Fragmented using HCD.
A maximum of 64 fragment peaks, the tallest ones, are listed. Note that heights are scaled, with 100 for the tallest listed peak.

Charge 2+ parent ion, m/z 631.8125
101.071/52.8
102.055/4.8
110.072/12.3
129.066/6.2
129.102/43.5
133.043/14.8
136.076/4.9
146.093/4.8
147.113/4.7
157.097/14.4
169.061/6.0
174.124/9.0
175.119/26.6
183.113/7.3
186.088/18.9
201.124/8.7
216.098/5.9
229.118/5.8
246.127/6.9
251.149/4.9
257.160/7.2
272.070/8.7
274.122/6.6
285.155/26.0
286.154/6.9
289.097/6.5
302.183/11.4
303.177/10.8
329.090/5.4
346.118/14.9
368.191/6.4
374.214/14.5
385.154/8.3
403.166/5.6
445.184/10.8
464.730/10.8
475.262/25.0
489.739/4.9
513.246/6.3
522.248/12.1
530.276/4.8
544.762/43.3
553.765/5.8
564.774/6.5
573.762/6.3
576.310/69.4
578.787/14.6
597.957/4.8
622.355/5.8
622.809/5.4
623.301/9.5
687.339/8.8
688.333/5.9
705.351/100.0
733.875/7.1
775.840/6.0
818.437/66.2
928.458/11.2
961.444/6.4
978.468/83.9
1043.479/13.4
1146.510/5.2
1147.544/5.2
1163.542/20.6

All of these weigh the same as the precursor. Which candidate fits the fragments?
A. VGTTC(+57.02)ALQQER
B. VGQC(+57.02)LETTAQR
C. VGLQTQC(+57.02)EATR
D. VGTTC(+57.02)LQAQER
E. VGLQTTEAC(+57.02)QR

Option B: VGQC(+57.02)LETTAQR. Tally of matched b and y ions: 4 for A, 14 for B, 4 for C, 4 for D and 5 for E.

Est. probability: 0.99
Fragment ions:
- 175.119: y1
- 303.177: y2
- 374.214: y3
- 475.262: y4
- 576.310: y5
- 705.351: y6
- 818.437: y7
- 978.468: y8
- 489.739: y8^2+
- 553.765: y9^2+
- 1163.542: y10
- 157.097: b2
- 285.155: b3
- 445.184: b4
- 286.154: y2-NH3
- 687.339: y6-H2O
- 961.444: y8-NH3
- 544.762: y9-H2O^2+
- 1146.510: y10-NH3
- 573.762: y10-NH3^2+
- 129.102: a2
- 257.160: a3
- 622.809: prec-H2O^2+
- 623.301: prec-NH3^2+
- 186.088: internal-GQ
- 246.127: internal-C(+57.02)L-CO
- 274.122: internal-C(+57.02)L
- 289.097: internal-QC(+57.02)
- 346.118: internal-GQC(+57.02)
- 385.154: internal-C(+57.02)LE-H2O
- 403.166: internal-C(+57.02)LE
- 101.071: immonium Q
- 102.055: immonium E
- 133.043: immonium C(cam)